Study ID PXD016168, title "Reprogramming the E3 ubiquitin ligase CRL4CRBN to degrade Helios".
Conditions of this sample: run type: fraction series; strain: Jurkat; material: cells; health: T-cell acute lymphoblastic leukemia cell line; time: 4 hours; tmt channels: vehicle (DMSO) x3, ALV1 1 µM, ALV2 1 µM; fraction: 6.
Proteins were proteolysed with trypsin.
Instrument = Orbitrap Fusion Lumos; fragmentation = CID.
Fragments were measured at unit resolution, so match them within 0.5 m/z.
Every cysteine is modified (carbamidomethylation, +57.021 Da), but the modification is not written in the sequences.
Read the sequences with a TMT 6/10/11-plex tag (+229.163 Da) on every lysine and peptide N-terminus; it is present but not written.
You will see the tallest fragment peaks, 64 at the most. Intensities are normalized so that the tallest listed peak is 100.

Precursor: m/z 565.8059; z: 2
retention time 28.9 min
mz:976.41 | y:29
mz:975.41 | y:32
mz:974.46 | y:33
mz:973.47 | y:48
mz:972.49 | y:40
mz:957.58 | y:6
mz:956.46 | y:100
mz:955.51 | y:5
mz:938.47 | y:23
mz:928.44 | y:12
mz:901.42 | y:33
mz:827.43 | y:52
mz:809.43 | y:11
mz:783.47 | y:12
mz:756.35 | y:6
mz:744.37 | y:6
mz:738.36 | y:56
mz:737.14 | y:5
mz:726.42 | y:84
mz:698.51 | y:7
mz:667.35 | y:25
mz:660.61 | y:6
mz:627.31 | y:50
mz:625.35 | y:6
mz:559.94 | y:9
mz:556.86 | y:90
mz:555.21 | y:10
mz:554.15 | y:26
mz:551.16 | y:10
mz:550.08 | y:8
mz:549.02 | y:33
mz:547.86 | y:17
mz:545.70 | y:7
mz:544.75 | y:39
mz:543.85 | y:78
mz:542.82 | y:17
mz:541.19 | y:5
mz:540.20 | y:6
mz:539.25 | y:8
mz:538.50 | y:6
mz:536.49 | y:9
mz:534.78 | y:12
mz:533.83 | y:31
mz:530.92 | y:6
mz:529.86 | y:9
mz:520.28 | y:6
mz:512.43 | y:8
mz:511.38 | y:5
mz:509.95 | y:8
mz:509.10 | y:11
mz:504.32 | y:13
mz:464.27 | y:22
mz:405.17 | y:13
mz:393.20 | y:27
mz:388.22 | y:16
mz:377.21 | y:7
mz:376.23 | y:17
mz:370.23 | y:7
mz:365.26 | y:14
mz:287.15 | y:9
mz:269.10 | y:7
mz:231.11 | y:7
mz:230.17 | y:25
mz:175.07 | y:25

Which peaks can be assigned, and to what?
{"175.07": "y1+", "405.17": "y3+", "504.32": "y4+", "667.35": "y5+", "738.36": "y6+", "393.20": "b1+", "464.27": "b2+", "627.31": "b3+", "726.42": "b4+", "827.43": "b5+", "956.46": "b6+", "287.15": "y2-NH3+", "388.22": "y3-NH3+", "809.43": "b5-H2O+", "938.47": "b6-H2O+", "365.26": "a1+", "928.44": "a6+", "556.86": "parent-H2O++", "957.58": "b6+ 13C"}

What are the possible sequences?
YAYVTER, 99%

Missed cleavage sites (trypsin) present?
Count: 0.

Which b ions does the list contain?
b1, b2, b3, b4, b5 and b6.